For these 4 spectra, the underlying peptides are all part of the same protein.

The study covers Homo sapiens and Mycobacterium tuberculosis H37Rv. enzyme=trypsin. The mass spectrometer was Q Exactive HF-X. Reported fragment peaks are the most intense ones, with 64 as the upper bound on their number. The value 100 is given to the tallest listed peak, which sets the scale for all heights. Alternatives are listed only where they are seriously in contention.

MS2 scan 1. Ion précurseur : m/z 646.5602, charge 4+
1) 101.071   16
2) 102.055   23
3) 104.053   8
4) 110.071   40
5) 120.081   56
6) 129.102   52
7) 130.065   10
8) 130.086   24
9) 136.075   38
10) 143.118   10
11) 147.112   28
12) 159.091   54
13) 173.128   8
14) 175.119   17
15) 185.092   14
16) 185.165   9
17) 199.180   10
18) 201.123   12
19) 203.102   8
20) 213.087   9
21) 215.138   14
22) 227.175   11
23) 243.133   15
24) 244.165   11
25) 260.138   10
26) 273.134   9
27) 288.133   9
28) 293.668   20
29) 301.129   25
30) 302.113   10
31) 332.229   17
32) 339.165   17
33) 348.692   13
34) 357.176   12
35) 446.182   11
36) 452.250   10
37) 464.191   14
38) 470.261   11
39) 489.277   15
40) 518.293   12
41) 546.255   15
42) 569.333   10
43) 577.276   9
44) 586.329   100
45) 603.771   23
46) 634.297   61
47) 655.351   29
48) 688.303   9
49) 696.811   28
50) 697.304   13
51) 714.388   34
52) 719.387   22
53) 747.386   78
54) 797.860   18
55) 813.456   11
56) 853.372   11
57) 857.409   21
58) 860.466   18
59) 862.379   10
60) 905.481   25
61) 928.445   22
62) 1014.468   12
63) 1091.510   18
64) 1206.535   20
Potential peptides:
- HYYIGIIETTWDYASDHGEK[Carbamidomethyl]K (prob. 90%)
Ions assigned: 147.112 (y(1) +K), 332.229 (y(2) +K[Carbamidomethyl]), 518.293 (y(4) +GE), 655.351 (y(5) +H), 857.409 (y(7) +SD), 928.445 (y(8) +A), 1091.510 (y(9) +Y), 546.255 (y(9)++), 1206.535 (y(10) +D), 603.771 (y(10)++), 696.811 (y(11)++ +W), 797.860 (y(13)++ +TT), 862.379 (y(14)++ +E), 301.129 (b(2) +HY), 464.191 (b(3) +Y), 577.276 (b(4) +I), 634.297 (b(5) +G), 747.386 (b(6) +I), 860.466 (b(7) +I), 129.102 (y(1)-H2O), 130.086 (y(1)-NH3), 688.303 (y(11)-NH3++), 853.372 (y(14)-H2O++), 446.182 (b(3)-H2O), 273.134 (a(2)), 719.387 (a(6)), 185.092 (internal TT-H2O), 199.180 (internal II-CO), 203.102 (internal TT), 215.138 (internal IE-CO), 227.175 (internal II), 243.133 (internal IE), 260.138 (internal TW-CO), 288.133 (internal TW), 302.113 (internal WD), 102.055 (imm. E), 110.071 (imm. H), 136.075 (imm. Y), 159.091 (imm. W)

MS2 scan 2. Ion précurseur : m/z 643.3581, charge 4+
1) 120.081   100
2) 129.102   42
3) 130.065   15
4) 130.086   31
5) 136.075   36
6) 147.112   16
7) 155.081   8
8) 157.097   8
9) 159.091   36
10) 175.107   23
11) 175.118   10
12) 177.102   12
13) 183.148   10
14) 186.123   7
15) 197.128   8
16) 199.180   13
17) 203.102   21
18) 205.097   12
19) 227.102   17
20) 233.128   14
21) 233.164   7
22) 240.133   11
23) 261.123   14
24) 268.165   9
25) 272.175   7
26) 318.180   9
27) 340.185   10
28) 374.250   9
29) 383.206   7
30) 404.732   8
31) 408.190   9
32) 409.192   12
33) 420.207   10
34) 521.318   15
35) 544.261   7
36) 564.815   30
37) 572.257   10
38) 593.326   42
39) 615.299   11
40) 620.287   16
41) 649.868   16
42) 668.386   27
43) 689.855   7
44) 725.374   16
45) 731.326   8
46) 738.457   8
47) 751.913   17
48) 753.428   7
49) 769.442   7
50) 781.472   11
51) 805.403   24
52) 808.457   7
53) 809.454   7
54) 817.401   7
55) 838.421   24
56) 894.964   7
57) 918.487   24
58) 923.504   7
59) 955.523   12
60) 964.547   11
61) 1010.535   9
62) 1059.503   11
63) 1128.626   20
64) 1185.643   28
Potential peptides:
- TTIEKPVWLGFLGPIIK[Carbamidomethyl]AETGDK (prob. 90%)
Ions assigned: 147.112 (y(1) +K), 420.207 (y(4) +TGD), 620.287 (y(6) +AE), 805.403 (y(7) +K[Carbamidomethyl]), 918.487 (y(8) +I), 1128.626 (y(10) +PI), 564.815 (y(10)++), 1185.643 (y(11) +G), 593.326 (y(11)++), 649.868 (y(12)++ +L), 751.913 (y(14)++ +GF), 808.457 (y(15)++ +L), 203.102 (b(2) +TT), 769.442 (b(7)), 955.523 (b(8) +W), 129.102 (y(1)-H2O), 130.086 (y(1)-NH3), 175.107 (a(2)), 155.081 (internal GP), 177.102 (internal GF-CO), 197.128 (internal PV), 205.097 (internal GF), 268.165 (internal LGP), 318.180 (internal LGF), 383.206 (internal PVW), 120.081 (imm. F), 159.091 (imm. W)

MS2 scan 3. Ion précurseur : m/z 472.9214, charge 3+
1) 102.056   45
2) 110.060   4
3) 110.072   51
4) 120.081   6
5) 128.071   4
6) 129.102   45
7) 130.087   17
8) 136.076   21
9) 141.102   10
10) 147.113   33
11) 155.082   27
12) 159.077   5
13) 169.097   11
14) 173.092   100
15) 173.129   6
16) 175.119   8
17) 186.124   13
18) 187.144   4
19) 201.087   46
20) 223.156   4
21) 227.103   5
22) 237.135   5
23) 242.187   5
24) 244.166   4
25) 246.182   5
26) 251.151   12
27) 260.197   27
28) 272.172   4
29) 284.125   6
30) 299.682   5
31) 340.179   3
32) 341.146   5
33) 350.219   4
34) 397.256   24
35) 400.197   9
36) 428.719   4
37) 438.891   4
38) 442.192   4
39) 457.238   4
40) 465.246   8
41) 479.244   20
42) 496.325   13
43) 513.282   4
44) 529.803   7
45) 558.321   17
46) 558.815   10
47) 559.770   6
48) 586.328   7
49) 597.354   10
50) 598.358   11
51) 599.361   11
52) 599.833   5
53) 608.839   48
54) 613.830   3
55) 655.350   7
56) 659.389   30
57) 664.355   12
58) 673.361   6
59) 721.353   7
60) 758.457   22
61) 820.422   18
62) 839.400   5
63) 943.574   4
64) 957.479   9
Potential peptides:
- AETGDK[Carbamidomethyl]VYVHLK (prob. 90%)
Ions assigned: 147.113 (y(1) +K), 260.197 (y(2) +L), 397.256 (y(3) +H), 496.325 (y(4) +V), 659.389 (y(5) +Y), 758.457 (y(6) +V), 943.574 (y(7) +K[Carbamidomethyl]), 529.803 (y(8)++ +D), 608.839 (y(10)++ +TG), 673.361 (y(11)++ +E), 201.087 (b(2) +AE), 129.102 (y(1)-H2O), 130.087 (y(1)-NH3), 242.187 (y(2)-H2O), 599.833 (y(10)-H2O++), 664.355 (y(11)-H2O++), 284.125 (b(3)-H2O), 341.146 (b(4)-H2O), 173.092 (a(2)), 159.077 (internal TG), 223.156 (internal HL-CO), 237.135 (internal VH), 251.151 (internal HL), 350.219 (internal VHL), 400.197 (internal YVH), 457.238 (internal GDK[Carbamidomethyl]V), 513.282 (internal YVHL), 102.056 (imm. E), 110.072 (imm. H), 136.076 (imm. Y)

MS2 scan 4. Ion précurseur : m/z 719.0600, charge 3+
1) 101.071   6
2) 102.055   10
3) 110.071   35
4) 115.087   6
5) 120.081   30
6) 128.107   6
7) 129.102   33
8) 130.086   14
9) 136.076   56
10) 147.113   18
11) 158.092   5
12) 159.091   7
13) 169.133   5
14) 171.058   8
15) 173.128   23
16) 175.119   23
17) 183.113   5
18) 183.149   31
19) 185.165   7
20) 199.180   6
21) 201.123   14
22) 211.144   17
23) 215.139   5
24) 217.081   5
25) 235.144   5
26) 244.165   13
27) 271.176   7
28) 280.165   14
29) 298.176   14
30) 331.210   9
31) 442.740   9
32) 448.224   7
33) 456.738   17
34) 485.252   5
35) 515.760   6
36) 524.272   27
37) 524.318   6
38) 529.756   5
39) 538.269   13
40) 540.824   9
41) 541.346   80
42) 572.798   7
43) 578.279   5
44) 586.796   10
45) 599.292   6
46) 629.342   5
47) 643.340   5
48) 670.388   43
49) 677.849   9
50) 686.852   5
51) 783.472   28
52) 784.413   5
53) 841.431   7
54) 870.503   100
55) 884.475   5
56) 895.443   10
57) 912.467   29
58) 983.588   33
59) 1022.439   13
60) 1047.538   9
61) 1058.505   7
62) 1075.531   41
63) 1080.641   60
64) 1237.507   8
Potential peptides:
- VTFHNK[Carbamidomethyl]GAYPLSIEPIGVR (prob. 90%)
Ions assigned: 175.119 (y(1) +R), 331.210 (y(3) +GV), 541.346 (y(5) +PI), 271.176 (y(5)++), 670.388 (y(6) +E), 783.472 (y(7) +I), 870.503 (y(8) +S), 983.588 (y(9) +L), 1080.641 (y(10) +P), 540.824 (y(10)++), 201.123 (b(2) +VT), 485.252 (b(4) +FH), 599.292 (b(5) +N), 784.413 (b(6) +K[Carbamidomethyl]), 841.431 (b(7) +G), 912.467 (b(8) +A), 456.738 (b(8)++), 1075.531 (b(9) +Y), 538.269 (b(9)++), 586.796 (b(10)++ +P), 643.340 (b(11)++ +L), 686.852 (b(12)++ +S), 158.092 (y(1)-NH3), 524.318 (y(5)-NH3), 183.113 (b(2)-H2O), 895.443 (b(8)-NH3), 448.224 (b(8)-NH3++), 1058.505 (b(9)-NH3), 529.756 (b(9)-NH3++), 578.279 (b(10)-NH3++), 677.849 (b(12)-H2O++), 173.128 (a(2)), 884.475 (a(8)), 1047.538 (a(9)), 183.149 (internal PL-CO), 211.144 (internal PL), 280.165 (internal PLS-H2O), 298.176 (internal PLS), 102.055 (imm. E), 110.071 (imm. H), 120.081 (imm. F), 136.076 (imm. Y)

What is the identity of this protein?
Ceruloplasmin (CP, P00450, Homo sapiens).

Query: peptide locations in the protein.
HYYIGIIETTWDYASDHGEKK (23-43), TTIEKPVWLGFLGPIIKAETGDK (82-104), AETGDKVYVHLK (99-110), VTFHNKGAYPLSIEPIGVR (463-481).

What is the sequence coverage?
6% of the sequence (69 out of 1065 residues).